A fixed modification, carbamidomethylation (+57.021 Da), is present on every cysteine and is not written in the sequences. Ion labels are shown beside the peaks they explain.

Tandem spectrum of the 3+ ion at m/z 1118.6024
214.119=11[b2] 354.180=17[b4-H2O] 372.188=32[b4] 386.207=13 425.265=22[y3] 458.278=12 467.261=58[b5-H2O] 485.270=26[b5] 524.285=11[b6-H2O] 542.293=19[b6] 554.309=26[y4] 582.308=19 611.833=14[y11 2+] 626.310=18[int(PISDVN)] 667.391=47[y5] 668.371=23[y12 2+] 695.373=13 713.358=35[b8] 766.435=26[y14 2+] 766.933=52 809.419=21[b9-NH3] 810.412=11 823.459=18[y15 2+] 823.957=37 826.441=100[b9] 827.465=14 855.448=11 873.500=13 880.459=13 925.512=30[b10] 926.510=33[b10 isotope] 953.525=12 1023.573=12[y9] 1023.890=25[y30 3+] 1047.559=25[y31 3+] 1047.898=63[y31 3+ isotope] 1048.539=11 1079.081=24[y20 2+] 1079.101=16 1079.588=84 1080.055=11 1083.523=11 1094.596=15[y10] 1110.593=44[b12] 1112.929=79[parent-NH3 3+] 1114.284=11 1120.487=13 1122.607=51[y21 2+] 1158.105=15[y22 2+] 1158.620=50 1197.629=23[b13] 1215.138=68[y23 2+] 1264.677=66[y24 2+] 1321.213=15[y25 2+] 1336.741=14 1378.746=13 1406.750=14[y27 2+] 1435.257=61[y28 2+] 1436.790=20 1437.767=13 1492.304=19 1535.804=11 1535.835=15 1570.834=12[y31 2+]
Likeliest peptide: NVASLGGNIVNASPISDVNPVLQAADAVLELHR
Certainty: very high, 99%
Modified residues: none
Elemental formula: C145H241N43O48
Theoretical neutral mass: 3352.7739 Da
Mass error: +3.4 ppm
Share of listed intensity explained: 69%
Bonds covered: 20 of 32
Observed mass: 3352.785 Da
Stretches of unproven order: N1-V2, G7-N8, P14-V18, P20-V21, A25-V28, L31-R33

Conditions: Taxon: Adineta vaga. Conditions of this sample: material: whole animal soluble protein extract. Digestion: trypsin. The experiment used timsTOF Pro as its mass spectrometer.